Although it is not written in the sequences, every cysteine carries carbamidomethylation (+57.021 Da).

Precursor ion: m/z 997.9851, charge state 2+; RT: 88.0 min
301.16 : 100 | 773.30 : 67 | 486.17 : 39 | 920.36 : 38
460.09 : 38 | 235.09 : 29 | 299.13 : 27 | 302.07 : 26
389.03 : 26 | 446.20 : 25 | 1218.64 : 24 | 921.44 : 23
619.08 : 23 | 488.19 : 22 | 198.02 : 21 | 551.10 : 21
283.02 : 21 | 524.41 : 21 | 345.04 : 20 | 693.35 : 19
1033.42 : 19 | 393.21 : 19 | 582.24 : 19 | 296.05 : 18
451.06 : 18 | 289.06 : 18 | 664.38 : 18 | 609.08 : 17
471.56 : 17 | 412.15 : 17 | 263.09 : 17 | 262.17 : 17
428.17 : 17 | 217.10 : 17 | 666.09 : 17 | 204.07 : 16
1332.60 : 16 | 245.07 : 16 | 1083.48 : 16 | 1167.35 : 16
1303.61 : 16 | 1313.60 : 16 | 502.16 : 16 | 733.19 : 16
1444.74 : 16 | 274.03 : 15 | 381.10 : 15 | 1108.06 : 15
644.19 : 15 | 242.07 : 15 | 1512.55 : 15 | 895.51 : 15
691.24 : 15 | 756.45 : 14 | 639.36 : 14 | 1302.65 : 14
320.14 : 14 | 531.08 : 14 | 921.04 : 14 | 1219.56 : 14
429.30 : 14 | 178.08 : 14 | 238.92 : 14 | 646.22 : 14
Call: DFGCALLANLFASEGQPGK
How sure: secure
Modified residues: only the fixed ones
Calculated mass: 1993.9568 Da
Matched intensity: 38%
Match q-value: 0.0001
Order taken from the database: D1-F2, C4-A5, A8-N9, A12-E14, G15-Q16, G18-K19
Ions assigned: y2 = 204.07, a2 = 235.09, b2-H2O = 245.07, b2 = 263.09, y3-H2O = 283.02, y3 = 301.16, b3 = 320.14, y4-NH3 = 412.15, y5 = 486.17, b5 = 551.10, b6-H2O = 646.22, y8 = 773.30, y9 = 920.36, y10 = 1033.42, y12 = 1218.64, y12 isotope = 1219.56, y13-H2O = 1313.60, y14 = 1444.74

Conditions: Protein digestion was performed with trypsin. For these spectra the fragmentation method was HCD. Fragment m/z values are accurate only to about 0.5.